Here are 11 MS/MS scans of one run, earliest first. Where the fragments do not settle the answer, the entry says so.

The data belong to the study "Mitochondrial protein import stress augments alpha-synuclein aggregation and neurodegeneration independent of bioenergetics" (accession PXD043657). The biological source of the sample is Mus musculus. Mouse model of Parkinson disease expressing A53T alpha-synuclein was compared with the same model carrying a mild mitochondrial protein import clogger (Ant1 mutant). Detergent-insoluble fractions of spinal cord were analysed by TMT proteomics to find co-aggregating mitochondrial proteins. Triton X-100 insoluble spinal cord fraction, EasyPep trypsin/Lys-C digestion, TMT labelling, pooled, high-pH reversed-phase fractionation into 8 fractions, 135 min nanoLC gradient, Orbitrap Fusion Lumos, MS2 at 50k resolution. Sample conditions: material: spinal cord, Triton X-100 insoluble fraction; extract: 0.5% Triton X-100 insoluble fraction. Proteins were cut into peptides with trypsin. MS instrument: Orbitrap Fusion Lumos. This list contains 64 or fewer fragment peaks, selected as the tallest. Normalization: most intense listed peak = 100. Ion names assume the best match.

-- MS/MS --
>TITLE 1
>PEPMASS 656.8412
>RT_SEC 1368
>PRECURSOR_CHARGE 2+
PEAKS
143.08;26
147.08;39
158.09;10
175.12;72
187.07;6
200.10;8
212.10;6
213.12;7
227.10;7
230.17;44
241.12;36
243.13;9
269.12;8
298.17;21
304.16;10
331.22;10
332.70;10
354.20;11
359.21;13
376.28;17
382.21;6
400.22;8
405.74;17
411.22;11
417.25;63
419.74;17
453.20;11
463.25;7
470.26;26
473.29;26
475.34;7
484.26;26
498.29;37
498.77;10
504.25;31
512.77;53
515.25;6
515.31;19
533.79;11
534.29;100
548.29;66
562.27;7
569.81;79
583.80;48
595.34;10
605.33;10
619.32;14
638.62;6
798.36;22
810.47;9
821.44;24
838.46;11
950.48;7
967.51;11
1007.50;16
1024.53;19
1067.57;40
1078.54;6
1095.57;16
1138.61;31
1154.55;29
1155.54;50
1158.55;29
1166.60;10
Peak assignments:
147.08  y2
200.10  y3-H2O
230.17  tag ion
331.22  a1
359.21  b1
411.22  b5-NH3 2+
419.74  b5 2+
453.20  internal-PPEE
484.26  b6 2+
498.29  b2-NH3
504.25  b7-NH3 2+
512.77  b7 2+
515.31  b2
548.29  b8 2+
583.80  b9 2+
595.34  b3-NH3
619.32  b10 2+
798.36  y9
810.47  a5
821.44  b5-NH3
838.46  b5
950.48  b6-NH3
967.51  b6
1007.50  b7-NH3
1024.53  b7
1067.57  a8
1078.54  b8-NH3
1095.57  b8
1138.61  a9
1166.60  b9
Possible identities: {"(tmt)-ERPPEEGAAAG": "almost certain, 99%"}
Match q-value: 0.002

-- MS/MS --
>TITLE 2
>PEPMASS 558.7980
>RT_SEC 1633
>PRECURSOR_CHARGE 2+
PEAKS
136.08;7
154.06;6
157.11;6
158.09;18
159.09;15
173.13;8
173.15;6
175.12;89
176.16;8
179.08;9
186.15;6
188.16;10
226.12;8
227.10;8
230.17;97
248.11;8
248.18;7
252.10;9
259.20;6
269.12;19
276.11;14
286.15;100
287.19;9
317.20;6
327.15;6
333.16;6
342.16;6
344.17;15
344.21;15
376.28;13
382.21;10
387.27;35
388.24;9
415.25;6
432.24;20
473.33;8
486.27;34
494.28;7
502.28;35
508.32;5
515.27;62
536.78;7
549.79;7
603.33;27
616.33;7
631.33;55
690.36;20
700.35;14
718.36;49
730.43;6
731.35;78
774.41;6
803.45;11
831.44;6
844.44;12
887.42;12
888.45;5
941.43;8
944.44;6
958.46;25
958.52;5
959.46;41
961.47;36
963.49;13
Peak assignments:
157.11  y1-H2O
158.09  y1-NH3
175.12  y1
230.17  tag ion
259.20  a1
269.12  y2-NH3
286.15  y2
287.19  b1
382.21  y3-NH3
388.24  b2
486.27  y4
502.28  b3
549.79  parent-H2O 2+
603.33  a4
631.33  b4
690.36  a5
700.35  b5-H2O
718.36  b5
803.45  a6
831.44  b6
Possible identities: {"(tmt)-GTNESLE(-h2o)R": "highly likely, 90%"}
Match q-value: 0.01

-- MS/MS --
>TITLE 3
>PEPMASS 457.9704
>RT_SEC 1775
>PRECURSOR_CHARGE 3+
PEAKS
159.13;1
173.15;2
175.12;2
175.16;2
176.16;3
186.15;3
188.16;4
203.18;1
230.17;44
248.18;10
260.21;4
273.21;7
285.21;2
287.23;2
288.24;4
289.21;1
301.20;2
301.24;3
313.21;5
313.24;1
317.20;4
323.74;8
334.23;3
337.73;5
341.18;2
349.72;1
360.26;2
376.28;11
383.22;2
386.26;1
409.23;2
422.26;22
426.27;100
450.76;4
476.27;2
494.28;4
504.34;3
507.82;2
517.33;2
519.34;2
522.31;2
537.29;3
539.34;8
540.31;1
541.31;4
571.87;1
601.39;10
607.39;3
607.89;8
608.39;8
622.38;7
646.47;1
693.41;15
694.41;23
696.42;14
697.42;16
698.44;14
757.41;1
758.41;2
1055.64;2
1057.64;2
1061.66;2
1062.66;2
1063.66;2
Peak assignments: -
Possible identities: no confident match

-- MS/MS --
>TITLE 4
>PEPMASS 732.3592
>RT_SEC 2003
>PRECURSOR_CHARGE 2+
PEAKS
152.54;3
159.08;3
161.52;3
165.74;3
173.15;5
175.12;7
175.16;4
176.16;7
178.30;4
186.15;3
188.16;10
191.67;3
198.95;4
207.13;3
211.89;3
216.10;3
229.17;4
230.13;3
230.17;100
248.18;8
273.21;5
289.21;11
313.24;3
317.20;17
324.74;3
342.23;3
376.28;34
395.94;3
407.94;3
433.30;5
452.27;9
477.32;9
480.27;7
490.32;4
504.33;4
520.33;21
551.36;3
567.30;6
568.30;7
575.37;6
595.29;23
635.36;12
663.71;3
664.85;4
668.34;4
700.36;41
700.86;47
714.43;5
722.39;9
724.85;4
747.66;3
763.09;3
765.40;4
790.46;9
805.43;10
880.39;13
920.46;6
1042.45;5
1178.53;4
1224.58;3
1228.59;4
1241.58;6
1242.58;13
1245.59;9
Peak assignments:
230.17  tag ion
289.21  a1
317.20  b1
376.28  y1
433.30  y2
452.27  a2
480.27  b2
520.33  y3
567.30  a3
595.29  b3
635.36  y4
700.36  parent-CH4SO 2+
700.86  parent-CH4SO 2+ isotope
722.39  y5
805.43  y6-CH4SO
880.39  b6-CH4SO
920.46  y7-CH4SO
Possible identities: {"(tmt)-SYDM(ox)SDSGK(tmt)": "almost certain, 99%"}
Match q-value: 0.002

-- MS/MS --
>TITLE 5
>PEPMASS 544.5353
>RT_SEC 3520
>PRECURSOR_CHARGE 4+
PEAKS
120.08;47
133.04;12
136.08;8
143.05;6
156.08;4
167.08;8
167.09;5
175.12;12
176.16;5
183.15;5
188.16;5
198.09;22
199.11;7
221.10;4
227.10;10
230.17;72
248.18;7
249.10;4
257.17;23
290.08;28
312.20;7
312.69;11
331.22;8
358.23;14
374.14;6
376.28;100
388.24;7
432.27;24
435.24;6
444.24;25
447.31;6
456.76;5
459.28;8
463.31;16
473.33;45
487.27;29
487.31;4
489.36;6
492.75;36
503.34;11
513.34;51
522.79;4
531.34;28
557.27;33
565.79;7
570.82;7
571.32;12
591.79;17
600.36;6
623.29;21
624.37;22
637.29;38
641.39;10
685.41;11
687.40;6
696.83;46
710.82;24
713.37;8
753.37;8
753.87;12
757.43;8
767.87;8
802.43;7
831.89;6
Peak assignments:
230.17  tag ion
331.22  b1
374.14  internal-PEM(ox)
376.28  y1
432.27  b2
463.31  y2
503.34  a3
531.34  b3
600.36  y3
687.40  y4
757.43  b5
802.43  y5
Possible identities: {"(tmt)-TTVPEM(ox)EPLQ(deam)DSHSK(tmt) with an M+1 precursor": "more likely than not, 65%", "(tmt)-TTVPEM(ox)EPLQDSHSK(tmt) with an M+2 precursor": "less likely, 25%"}

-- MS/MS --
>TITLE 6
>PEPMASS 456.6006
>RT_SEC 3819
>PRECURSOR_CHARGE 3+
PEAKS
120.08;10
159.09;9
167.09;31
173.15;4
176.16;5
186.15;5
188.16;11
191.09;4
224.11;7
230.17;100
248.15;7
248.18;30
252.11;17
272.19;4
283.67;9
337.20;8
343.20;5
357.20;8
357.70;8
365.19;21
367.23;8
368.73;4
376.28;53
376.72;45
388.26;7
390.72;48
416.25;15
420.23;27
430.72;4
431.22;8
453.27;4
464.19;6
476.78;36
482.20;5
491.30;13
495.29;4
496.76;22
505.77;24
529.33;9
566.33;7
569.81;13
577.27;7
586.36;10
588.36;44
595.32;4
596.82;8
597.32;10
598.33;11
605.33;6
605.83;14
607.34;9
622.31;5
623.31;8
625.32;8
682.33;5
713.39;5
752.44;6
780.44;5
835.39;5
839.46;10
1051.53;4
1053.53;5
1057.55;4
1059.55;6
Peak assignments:
159.09  imm W
230.17  tag ion
365.19  internal-LGH(cam)
376.28  y1
388.26  a1
390.72  b4 2+
416.25  b1
420.23  y5 2+
464.19  internal-GH(cam)PD
476.78  y6 2+
491.30  y2
496.76  b6 2+
529.33  b2
586.36  b3
588.36  y3
752.44  a4
780.44  b4
839.46  y5
Possible identities: {"(tmt)-WLGH(cam)PDK(tmt)": "highly likely, 90%"}
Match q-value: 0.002

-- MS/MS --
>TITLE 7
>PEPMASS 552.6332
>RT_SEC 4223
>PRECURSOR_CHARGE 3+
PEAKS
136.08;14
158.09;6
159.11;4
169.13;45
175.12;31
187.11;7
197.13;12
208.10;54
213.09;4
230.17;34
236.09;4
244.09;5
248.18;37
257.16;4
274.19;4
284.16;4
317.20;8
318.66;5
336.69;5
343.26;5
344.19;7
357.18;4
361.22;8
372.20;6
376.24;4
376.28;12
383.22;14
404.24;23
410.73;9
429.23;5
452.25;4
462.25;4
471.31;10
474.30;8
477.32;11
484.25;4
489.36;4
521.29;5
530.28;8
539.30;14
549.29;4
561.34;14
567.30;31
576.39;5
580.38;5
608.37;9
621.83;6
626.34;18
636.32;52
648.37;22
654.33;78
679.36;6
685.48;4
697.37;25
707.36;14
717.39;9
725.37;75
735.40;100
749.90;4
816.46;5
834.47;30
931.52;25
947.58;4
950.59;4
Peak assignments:
136.08  imm Y
158.09  y1-NH3
159.11  internal-VS-CO
169.13  internal-PV-CO
175.12  y1
187.11  internal-VS
197.13  internal-PV
230.17  tag ion
257.16  y2-NH3
274.19  y2
284.16  internal-PVS
317.20  b1
344.19  y3-NH3
361.22  y3
376.24  a2
404.24  b2
474.30  y4
539.30  a3
549.29  b3-H2O
561.34  y5
567.30  b3
626.34  a4
636.32  b4-H2O
648.37  y6
654.33  b4
697.37  a5
707.36  b5-H2O
717.39  y7-H2O
725.37  b5
735.40  y7
816.46  y8-H2O
834.47  y8
931.52  y9
Possible identities: {"(tmt)-SSYSAPVSSSLSVR": "almost certain, 99%"}
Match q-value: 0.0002

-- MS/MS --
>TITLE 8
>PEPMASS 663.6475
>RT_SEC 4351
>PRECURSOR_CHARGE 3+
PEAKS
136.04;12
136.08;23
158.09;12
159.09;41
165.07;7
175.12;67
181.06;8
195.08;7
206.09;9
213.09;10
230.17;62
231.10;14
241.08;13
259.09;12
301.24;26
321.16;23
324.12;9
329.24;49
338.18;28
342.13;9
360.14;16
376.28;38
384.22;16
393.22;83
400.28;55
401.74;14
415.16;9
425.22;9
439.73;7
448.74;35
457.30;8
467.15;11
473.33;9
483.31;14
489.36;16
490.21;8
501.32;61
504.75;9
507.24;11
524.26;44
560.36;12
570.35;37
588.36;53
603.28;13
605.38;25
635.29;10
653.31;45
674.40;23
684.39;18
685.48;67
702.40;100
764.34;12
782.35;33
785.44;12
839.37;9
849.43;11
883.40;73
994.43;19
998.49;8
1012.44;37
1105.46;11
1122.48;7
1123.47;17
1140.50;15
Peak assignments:
136.08  imm Y
158.09  y1-NH3
159.09  imm W
175.12  y1
213.09  internal-ET-H2O
230.17  tag ion
231.10  internal-ET
241.08  internal-EE-H2O
259.09  internal-EE
301.24  a1
321.16  y2-NH3
329.24  b1
338.18  y2
342.13  internal-ETE-H2O
360.14  internal-ETE
400.28  b2
473.33  a3
483.31  b3-H2O
501.32  b3
507.24  y3-NH3
524.26  y3
560.36  a4
570.35  b4-H2O
588.36  b4
635.29  y4-H2O
653.31  y4
674.40  a5
684.39  b5-H2O
702.40  b5
764.34  y5-H2O
782.35  y5
785.44  b6-CH4SO
849.43  b6
883.40  y6
994.43  y7-H2O
1012.44  y7
1122.48  y8-H2O
1123.47  y8-NH3
1140.50  y8
Possible identities: {"(tmt)-VATSNM(ox)QETEEWYR": "almost certain, 99%"}
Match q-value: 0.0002

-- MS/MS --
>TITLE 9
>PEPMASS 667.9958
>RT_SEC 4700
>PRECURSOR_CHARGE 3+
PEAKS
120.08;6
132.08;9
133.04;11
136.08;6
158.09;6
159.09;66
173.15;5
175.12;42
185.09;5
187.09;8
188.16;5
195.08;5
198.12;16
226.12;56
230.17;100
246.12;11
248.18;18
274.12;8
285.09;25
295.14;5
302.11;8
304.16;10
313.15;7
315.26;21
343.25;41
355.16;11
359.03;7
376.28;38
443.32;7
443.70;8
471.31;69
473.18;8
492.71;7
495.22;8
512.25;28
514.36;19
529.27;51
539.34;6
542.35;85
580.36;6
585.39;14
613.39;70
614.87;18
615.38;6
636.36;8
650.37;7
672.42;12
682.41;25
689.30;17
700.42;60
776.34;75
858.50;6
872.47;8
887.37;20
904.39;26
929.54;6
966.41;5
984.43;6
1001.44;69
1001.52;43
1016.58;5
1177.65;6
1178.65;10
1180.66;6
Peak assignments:
133.04  imm C(cam)
158.09  y1-NH3
159.09  imm W
175.12  y1
198.12  internal-PQ-CO
226.12  internal-PQ
230.17  tag ion
246.12  internal-SW-CO
274.12  internal-SW
295.14  internal-PQS-H2O
302.11  internal-WD
304.16  y2
313.15  internal-PQS
315.26  a1
343.25  b1
355.16  internal-PQE
443.32  a2
443.70  y7-H2O 2+
471.31  b2
473.18  internal-PQSC(cam)
492.71  y8-NH3 2+
512.25  y4-NH3
514.36  a3
529.27  y4
542.35  b3
585.39  a4
613.39  b4
672.42  a5
682.41  b5-H2O
689.30  y5
700.42  b5
776.34  y6
887.37  y7-NH3
904.39  y7
984.43  y8-NH3
1001.44  y8
1001.52  b7
Possible identities: {"(tmt)-LQAASWDPQSC(cam)PQER": "almost certain, 99%"}
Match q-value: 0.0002

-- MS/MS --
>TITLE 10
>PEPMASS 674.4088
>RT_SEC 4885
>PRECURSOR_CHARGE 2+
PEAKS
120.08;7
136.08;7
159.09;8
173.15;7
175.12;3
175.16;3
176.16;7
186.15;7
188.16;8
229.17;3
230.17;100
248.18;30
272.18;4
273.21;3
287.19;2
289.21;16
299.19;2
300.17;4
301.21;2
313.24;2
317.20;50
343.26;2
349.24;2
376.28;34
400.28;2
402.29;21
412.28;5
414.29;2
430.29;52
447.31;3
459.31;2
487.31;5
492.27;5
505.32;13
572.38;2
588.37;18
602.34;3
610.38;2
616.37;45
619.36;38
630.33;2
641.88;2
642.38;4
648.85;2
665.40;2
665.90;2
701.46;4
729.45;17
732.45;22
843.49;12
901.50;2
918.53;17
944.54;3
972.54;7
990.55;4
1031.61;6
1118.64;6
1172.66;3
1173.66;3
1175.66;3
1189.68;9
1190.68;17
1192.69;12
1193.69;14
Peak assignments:
159.09  imm W
230.17  tag ion
272.18  internal-LW-CO
289.21  a1
300.17  internal-LW
317.20  b1
376.28  y1
402.29  a2
412.28  b2-H2O
430.29  b2
487.31  y2-H2O
505.32  y2
588.37  a3
602.34  y3-NH3
616.37  b3
619.36  y3
665.40  parent-H2O 2+
665.90  parent-NH3 2+
701.46  a4
729.45  b4
732.45  y4
843.49  b5
901.50  y5-NH3
918.53  y5
944.54  a6
972.54  b6
1031.61  y6
Possible identities: {"(tmt)-SLWINEK(tmt)": "almost certain, 99%"}
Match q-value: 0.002

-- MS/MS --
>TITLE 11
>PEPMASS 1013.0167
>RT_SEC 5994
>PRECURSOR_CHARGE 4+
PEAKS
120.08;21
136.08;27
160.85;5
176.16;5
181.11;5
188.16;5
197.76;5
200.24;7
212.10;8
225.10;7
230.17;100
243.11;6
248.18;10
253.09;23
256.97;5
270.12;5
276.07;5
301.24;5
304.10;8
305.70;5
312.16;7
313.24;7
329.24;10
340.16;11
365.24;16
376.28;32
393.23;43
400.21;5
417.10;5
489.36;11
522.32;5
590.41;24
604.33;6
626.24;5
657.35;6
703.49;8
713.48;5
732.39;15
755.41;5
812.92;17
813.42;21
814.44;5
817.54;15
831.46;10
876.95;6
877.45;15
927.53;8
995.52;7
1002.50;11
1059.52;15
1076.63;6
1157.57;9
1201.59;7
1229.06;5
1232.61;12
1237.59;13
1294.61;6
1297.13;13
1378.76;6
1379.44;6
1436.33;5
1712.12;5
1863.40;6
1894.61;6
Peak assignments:
120.08  imm F
136.08  imm Y
230.17  tag ion
312.16  internal-PVD
340.16  internal-PNQ
365.24  a1
376.28  y1
393.23  b1
489.36  y2
590.41  y3
604.33  b3
657.35  b8 2+
703.49  y4
732.39  b4
755.41  b10 2+
812.92  b11 2+
813.42  b11 2+ isotope
814.44  b5-NH3
817.54  y5
831.46  b5
876.95  b12 2+
877.45  b12 2+ isotope
1076.63  y7
1157.57  b7
Possible identities: {"(tmt)-YPNQVYYRPVDQYSNQNNFVHDC(cam)VNITIK(tmt) with an M+2 precursor": "about even, 55%", "(tmt)-YPNQVYYRPVDQYSN(deam)QNNFVHDC(cam)VNITIK(tmt) with an M+1 precursor": "less likely, 25%", "(tmt)-YPNQVYYRPVDQ(deam)YSNQNNFVHDC(cam)VNITIK(tmt) with an M+1 precursor": "less likely, 10%", "(tmt)-YPNQVYYRPVDQYSNQNN(deam)FVHDC(cam)VNITIK(tmt) with an M+1 precursor": "less likely, 5%"}